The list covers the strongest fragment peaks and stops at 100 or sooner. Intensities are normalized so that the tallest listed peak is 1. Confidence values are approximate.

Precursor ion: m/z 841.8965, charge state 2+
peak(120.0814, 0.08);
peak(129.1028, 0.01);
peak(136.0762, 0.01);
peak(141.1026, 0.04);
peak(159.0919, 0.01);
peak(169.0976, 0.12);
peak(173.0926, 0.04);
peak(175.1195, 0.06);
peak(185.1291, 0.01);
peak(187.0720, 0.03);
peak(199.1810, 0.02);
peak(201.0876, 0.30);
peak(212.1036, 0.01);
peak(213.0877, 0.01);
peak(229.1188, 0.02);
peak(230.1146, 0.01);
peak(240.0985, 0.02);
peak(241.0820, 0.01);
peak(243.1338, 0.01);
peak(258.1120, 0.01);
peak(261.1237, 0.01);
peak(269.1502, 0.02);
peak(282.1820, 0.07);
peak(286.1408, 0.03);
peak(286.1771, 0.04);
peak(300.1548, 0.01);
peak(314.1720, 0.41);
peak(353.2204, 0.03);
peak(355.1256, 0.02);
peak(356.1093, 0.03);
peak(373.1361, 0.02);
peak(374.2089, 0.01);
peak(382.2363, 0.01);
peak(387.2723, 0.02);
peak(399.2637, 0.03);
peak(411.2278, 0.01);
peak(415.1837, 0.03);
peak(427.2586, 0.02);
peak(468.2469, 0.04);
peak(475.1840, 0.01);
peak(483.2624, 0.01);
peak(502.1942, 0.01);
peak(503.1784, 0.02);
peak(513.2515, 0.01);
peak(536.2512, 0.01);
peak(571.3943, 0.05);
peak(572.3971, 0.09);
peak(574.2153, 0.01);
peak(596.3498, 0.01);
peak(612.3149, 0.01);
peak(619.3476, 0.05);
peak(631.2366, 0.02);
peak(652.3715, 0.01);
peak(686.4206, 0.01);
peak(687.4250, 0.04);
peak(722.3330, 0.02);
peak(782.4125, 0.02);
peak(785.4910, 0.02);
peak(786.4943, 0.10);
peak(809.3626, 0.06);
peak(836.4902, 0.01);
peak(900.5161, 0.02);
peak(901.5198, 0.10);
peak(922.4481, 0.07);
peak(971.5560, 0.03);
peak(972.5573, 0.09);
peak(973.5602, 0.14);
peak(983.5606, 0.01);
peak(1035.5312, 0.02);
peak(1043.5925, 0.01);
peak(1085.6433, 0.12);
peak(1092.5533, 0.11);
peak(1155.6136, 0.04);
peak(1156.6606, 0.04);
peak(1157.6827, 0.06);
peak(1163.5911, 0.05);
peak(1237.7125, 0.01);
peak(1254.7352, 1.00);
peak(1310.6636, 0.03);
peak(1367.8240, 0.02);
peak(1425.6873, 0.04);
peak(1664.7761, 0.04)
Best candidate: QEDFAGLLSWMTER
How sure: 0.99
Modified residues: none
Chemical formula: C74H111N19O24S
Calculated monoisotopic mass: 1681.7770 Da
Error: +0.9 ppm
Intensity explained: 17%
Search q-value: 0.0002
Protein: Chaperone protein HtpG (htpG, A0ABY3Z9B6)
Position in protein: 519-532
Organism: Streptomyces rimosus
Peak labels: 175.1195 -> y1+, 536.2512 -> y4+, 722.3330 -> y5+, 809.3626 -> y6+, 922.4481 -> y7+, 1035.5312 -> y8+, 1092.5533 -> y9+, 1163.5911 -> y10+, 1310.6636 -> y11+, 1425.6873 -> y12+, 258.1120 -> b2+, 373.1361 -> b3+, 240.0985 -> b2-H2O+, 241.0820 -> b2-NH3+, 355.1256 -> b3-H2O+, 356.1093 -> b3-NH3+, 502.1942 -> b4-H2O+, 503.1784 -> b4-NH3+, 574.2153 -> b5-NH3+, 631.2366 -> b6-NH3+, 230.1146 -> a2+, 120.0814 -> F immonium, 159.0919 -> W immonium

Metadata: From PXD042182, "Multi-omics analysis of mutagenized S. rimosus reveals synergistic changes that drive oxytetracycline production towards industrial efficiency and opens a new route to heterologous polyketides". Species sampled: Streptomyces rimosus subsp. rimosus. Sample conditions: material: cells. Cleavage enzyme: trypsin. Spectrometer: Q Exactive HF. These are deconvoluted peaks, so an ion of higher charge, the precursor included, can appear at its 1+ m/z.